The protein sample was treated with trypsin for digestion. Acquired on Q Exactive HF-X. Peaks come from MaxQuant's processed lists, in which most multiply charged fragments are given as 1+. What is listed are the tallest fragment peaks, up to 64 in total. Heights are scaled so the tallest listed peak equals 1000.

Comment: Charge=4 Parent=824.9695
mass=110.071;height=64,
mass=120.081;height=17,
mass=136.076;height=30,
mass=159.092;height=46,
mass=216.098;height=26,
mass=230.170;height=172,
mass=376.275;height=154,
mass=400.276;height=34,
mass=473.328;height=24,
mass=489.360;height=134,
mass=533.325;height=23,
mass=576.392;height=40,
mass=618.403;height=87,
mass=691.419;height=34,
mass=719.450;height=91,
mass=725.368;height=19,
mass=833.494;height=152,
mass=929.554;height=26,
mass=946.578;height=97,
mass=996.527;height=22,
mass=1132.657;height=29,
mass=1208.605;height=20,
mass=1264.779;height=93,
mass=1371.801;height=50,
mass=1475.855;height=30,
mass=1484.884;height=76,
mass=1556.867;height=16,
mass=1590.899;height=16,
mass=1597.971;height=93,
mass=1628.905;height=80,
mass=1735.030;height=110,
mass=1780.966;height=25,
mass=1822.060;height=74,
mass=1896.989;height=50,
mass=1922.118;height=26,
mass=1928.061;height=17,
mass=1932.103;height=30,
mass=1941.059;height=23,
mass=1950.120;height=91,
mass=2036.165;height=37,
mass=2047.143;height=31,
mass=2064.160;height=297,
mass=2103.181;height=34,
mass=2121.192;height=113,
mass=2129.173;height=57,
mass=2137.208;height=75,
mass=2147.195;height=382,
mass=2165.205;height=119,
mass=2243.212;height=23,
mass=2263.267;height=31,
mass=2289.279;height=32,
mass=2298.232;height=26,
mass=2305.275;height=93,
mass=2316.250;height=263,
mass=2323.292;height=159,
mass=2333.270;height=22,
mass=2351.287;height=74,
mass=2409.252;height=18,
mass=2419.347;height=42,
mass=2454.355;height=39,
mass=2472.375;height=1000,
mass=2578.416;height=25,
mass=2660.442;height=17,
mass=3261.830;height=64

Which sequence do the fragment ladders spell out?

The precursor, m/z 824.9695 with charge state 4+, has neutral mass 3295.849 Da.

y-ion ladder, read starting at the C-terminus, from H2O plus a proton (19.018):
y1 376.275: +357.257 = K(+229.16)
y2 489.360: +113.085 = L/I
y3 618.403: +129.043 = E
y4 719.450: +101.047 = T
y5 833.494: +114.044 = N
y6 946.578: +113.084 = L/I
y7 1132.657: +186.079 = W
Last y ion to whole peptide (MH+): 2164.20 = residues not identified by this step

Take a proton (1.007) as the start and read the b series from the N-terminus:
b 1371.801: +1370.794 = residues not identified by this step
b 1484.884: +113.083 = L/I
b 1597.971: +113.087 = L/I
b 1735.030: +137.059 = H
b 1822.060: +87.030 = S
b 1950.120: +128.060 = Q
b 2064.160: +114.040 = N
b 2165.205: +101.045 = T
b 2351.287: +186.082 = W
b 2578.416: +227.129 = a gap, perhaps A + R, or L/I + N, or Q + V

From these steps alone: [gap 1370.794]LLHSQNTWLNTELK(+229.16). L is written for L/I.

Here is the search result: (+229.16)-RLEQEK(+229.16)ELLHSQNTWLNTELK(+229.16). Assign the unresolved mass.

1370.794: (+229.16)-RLEQEK(+229.16)E, 1370.792 by calculation
The peptide's calculated mass is 3295.850 Da.

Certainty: high
Labelled peaks: 110.071 (imm H), 159.092 (imm W), 216.098 (int SQ), 230.170 (whole tag), 376.275 (y(1)), 489.360 (y(2)), 533.325 (b(9)+++), 618.403 (y(3)), 719.450 (y(4)), 833.494 (y(5)), 929.554 (y(6)-NH3), 946.578 (y(6)), 1132.657 (y(7)), 1371.801 (b(7)), 1484.884 (b(8)), 1597.971 (b(9)), 1735.030 (b(10)), 1822.060 (b(11)), 1922.118 (a(12)), 1932.103 (b(12)-H2O), 1950.120 (b(12)), 2036.165 (a(13)), 2047.143 (b(13)-NH3), 2064.160 (b(13)), 2137.208 (a(14)), 2147.195 (b(14)-H2O), 2165.205 (b(14)), 2323.292 (a(15)), 2333.270 (b(15)-H2O), 2351.287 (b(15)), 2578.416 (b(17))